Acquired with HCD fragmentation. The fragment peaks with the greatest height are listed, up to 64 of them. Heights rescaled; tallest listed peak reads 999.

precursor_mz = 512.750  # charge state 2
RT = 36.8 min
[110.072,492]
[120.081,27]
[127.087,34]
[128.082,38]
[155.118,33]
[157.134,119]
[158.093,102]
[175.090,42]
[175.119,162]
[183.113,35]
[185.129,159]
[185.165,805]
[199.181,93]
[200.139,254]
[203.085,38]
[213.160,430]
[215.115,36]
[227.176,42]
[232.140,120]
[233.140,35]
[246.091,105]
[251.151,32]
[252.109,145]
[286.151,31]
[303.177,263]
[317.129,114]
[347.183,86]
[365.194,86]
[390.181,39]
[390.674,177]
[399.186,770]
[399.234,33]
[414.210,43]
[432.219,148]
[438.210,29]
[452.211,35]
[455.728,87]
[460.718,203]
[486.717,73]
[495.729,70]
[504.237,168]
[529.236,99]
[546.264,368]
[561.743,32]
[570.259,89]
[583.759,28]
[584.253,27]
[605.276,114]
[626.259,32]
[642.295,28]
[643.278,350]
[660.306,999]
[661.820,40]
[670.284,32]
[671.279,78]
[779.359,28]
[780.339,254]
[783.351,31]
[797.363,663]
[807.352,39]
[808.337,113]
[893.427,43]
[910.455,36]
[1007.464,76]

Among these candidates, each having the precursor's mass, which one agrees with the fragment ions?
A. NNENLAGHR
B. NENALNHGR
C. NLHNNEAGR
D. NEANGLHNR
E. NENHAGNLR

C
Looking at matched b and y ions, we get 3 for A, 4 for B, 11 for C, 3 for D and 3 for E.

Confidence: 99%
Labelled peaks: 110.072 H immonium | 158.093 y1-NH3+ | 175.119 y1+ | 200.139 a2+ | 215.115 y2-NH3+ | 232.140 y2+ | 251.151 LH internal | 252.109 HN internal | 286.151 y3-NH3+ | 303.177 y3+ | 347.183 b3-H2O+ | 365.194 b3+ | 390.181 y7-H2O++ | 390.674 y7-NH3++ | 399.186 y7++ | 414.210 y4-H2O+ | 432.219 y4+ | 455.728 y8++ | 504.237 parent-NH3++ | 529.236 y5-NH3+ | 546.264 y5+ | 642.295 y6-H2O+ | 643.278 y6-NH3+ | 660.306 y6+ | 779.359 y7-H2O+ | 780.339 y7-NH3+ | 797.363 y7+ | 893.427 y8-NH3+ | 910.455 y8+